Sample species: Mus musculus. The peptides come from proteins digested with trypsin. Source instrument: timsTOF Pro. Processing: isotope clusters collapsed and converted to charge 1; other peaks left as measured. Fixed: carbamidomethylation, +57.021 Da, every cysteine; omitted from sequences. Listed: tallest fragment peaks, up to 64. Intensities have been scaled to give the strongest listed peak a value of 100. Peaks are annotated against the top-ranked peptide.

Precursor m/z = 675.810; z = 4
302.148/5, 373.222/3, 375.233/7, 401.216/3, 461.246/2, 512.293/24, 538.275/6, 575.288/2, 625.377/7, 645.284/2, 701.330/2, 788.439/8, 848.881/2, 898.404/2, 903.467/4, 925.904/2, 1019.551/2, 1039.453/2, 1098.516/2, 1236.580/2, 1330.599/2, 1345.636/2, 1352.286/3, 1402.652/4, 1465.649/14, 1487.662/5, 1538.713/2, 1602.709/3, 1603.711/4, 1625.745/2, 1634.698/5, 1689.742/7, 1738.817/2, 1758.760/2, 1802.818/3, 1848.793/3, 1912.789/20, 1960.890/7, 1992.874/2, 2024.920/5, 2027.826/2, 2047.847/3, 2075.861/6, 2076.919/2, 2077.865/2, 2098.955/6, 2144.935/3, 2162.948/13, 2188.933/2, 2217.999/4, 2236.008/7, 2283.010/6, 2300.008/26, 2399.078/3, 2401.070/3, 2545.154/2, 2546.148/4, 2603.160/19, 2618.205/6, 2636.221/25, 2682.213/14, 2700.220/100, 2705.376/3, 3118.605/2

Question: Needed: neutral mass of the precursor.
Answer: 2699.211 Da, where the mass equals 4 times (m/z − 1.00728).

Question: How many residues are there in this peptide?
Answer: 23 residues.

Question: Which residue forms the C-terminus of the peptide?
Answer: R, arginine.

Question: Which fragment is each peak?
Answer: 302.148: b3, 373.222: a4, 375.233: y3, 401.216: b4, 512.293: y4, 538.275: b5, 625.377: y5, 788.439: y6, 898.404: b9, 903.467: y7, 1098.516: b11, 1465.649: y11, 1487.662: b14, 1538.713: y12-CH4SO, 1602.709: y12, 1603.711: y12 isotope, 1625.745: y13-CH4SO, 1634.698: b15, 1689.742: y13, 1738.817: y14-CH4SO, 1802.818: y14, 1848.793: b17-CH4SO, 1912.789: b17, 1960.890: y16, 2047.847: a18, 2075.861: b18, 2098.955: y18-CH4SO, 2144.935: y18-H2O, 2162.948: y18, 2188.933: b19, 2236.008: y19-CH4SO, 2300.008: y19, 2399.078: y20, 2546.148: y21, 2603.160: y22, 2700.220: p

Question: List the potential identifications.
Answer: PGFVHSDGTISHHDM(+15.99)YDYLHLSR
ID confidence: almost certain, 98%
Close rivals: none in contention

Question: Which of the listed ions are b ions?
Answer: b3, b4, b5, b9, b11, b14, b15, b17, b18 and b19.